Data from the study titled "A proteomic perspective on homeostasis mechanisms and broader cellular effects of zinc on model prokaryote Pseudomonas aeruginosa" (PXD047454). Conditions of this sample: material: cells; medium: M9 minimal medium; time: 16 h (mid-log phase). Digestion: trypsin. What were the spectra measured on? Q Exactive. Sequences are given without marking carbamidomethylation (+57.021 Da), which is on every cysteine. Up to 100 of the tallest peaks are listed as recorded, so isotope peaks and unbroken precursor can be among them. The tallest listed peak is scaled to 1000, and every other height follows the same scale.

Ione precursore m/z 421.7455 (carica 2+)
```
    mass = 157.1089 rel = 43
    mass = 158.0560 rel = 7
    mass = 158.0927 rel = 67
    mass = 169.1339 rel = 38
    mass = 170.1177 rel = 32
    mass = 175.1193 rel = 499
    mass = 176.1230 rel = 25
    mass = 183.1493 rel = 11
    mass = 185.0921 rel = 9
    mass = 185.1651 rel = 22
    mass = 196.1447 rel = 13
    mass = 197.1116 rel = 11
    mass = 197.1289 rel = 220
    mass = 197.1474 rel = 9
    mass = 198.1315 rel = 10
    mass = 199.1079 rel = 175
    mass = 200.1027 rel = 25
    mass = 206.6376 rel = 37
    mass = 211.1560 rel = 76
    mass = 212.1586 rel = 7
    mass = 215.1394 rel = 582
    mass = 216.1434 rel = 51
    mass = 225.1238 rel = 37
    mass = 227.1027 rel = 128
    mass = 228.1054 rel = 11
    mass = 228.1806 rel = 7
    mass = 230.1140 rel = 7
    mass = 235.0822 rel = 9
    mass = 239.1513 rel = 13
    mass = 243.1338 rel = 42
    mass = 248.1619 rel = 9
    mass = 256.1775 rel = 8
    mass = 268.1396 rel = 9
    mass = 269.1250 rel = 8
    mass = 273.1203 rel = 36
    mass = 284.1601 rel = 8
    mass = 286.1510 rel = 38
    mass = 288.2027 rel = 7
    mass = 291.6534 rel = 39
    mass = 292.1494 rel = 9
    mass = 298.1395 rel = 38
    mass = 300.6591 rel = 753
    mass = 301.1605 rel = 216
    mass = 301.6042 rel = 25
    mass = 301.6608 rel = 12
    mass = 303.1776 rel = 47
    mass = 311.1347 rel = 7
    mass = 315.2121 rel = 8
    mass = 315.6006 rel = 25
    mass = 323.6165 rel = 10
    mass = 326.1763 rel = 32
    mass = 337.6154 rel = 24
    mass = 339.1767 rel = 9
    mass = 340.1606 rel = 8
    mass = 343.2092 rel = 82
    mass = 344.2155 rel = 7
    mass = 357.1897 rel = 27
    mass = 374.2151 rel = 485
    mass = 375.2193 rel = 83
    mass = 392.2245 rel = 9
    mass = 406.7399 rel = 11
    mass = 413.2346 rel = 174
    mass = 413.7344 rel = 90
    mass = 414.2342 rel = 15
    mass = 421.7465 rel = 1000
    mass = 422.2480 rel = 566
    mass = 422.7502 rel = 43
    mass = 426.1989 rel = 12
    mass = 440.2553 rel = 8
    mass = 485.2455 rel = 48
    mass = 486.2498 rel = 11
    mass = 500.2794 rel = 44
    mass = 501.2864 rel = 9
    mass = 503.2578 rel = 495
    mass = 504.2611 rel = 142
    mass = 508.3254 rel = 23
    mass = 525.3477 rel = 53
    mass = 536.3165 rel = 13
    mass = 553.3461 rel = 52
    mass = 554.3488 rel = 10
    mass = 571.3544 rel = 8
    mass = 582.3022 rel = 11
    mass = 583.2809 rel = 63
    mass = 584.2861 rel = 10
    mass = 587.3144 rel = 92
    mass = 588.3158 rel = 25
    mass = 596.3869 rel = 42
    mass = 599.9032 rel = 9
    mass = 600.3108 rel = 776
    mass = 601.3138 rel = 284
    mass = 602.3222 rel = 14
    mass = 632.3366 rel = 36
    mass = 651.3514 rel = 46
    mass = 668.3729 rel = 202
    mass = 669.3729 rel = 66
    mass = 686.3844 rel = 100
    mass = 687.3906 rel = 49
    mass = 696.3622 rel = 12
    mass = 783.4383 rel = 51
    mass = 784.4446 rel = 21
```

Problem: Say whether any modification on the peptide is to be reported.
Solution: No reportable modification.

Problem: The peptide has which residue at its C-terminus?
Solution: Arginine (R).

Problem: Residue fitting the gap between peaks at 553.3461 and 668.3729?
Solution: Peak-to-peak difference 115.0268; matches aspartate (D), residue mass 115.0269.

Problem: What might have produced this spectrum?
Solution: RVSPLDR
Estimated confidence: 0.99

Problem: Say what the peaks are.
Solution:
175.1193	y1
500.2794	y4
587.3144	y5
686.3844	y6
256.1775	b2
343.2092	b3
553.3461	b5
668.3729	b6
157.1089	y1-H2O
158.0927	y1-NH3
273.1203	y2-NH3
239.1513	b2-NH3
536.3165	b5-NH3
651.3514	b6-NH3
228.1806	a2
315.2121	a3
525.3477	a5
413.2346	parent-NH3²⁺
421.7465	parent²⁺
284.1601	int VSP
176.1230	y1+i
344.2155	b3+i
413.7344	parent-NH3²⁺+i
414.2342	parent-NH3²⁺+2i
422.2480	parent²⁺+i
422.7502	parent²⁺+2i
501.2864	y4+i
554.3488	b5+i
588.3158	y5+i
669.3729	b6+i
687.3906	y6+i

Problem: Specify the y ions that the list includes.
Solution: y1, y4, y5 and y6.

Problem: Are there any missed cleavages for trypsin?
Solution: 1 left uncut: after R1.